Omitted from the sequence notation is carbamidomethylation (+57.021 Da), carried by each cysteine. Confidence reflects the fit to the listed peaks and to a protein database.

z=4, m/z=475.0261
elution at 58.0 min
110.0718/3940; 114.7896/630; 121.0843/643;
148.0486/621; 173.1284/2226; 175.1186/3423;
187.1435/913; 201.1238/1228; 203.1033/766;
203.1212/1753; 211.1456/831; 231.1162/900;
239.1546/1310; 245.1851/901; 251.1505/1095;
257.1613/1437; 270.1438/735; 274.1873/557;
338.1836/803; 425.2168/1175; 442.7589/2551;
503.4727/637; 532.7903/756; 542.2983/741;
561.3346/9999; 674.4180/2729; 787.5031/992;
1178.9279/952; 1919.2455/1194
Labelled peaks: 175.1186 (y1), 274.1873 (y2), 561.3346 (y5), 674.4180 (y6), 787.5031 (y7), 201.1238 (b2), 257.1613 (y2-17), 270.1438 (b3-18), 173.1284 (a2), 251.1505 (internal LH), 338.1836 (internal SLH), 425.2168 (internal SSLH), 110.0718 (H immonium)
Peptide call: ISSLHLDKDTLISSIVR (good, 90%)
Modified residues: none
Precursor error: +3.8 ppm
From protein: RCK C-terminal domain-containing protein (HMPREF9195_00553, A0AA87NVX6)
Protein positions: 423-439
Neutral mass: 1896.075 Da

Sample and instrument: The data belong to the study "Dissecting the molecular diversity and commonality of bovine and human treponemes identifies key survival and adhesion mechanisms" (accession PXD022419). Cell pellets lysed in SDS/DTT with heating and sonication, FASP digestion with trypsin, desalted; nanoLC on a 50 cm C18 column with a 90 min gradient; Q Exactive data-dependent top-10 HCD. Protease used: trypsin. Run on Q Exactive.